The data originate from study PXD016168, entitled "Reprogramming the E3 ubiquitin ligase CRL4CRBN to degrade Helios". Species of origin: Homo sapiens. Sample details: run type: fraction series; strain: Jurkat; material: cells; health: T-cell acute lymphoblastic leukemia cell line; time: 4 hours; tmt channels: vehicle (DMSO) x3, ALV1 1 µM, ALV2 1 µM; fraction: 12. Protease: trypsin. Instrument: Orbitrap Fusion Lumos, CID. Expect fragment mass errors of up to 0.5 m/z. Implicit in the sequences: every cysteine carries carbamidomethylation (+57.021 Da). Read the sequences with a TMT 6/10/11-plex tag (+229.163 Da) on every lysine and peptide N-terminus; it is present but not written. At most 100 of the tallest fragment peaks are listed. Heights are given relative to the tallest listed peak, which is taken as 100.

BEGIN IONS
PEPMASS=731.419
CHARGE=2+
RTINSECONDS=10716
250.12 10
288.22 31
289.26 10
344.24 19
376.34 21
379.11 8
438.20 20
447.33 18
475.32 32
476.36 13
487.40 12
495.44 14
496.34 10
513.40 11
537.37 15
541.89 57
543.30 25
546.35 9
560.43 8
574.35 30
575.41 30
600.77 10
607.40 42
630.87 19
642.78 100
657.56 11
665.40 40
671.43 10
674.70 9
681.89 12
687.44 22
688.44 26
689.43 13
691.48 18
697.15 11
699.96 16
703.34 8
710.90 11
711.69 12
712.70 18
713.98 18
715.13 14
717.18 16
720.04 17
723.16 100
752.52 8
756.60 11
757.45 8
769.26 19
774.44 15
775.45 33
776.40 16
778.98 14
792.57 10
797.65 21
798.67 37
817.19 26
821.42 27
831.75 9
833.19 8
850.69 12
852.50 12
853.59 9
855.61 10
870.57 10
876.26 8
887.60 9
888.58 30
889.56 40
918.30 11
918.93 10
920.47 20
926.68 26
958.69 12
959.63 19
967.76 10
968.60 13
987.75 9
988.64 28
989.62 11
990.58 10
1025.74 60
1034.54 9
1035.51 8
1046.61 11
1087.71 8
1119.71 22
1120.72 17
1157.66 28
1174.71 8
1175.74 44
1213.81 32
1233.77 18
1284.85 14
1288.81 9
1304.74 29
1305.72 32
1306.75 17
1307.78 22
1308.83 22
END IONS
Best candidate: NMVLSLASELR (0.99)
Molecular formula: C60[13C]4H113N16[15N]O19S; Calculated mass: 1460.8224 Da; Explained intensity: 20%; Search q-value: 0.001; Protein match: Fanconi anemia group C protein (FANCC, Q00597); Organism: Homo sapiens; Measured neutral mass: 1460.823 Da; Residues the ladder does not order: S8-E9, L10-R11
Matched peaks:
775.45: y7
475.32: b2
288.22: y2
574.35: b3
888.58: y8
1157.66: b9-NH3
688.44: y6
687.44: b4
344.24: b1
447.33: a2
776.40: y7 M+1
774.44: b5
476.36: b2 M+1
689.43: y6 M+1
958.69: b7
671.43: y6-NH3
870.57: b6-NH3 or y8-H2O
546.35: a3
987.75: y9
887.60: b6
379.11: y7-H2O++
1174.71: b9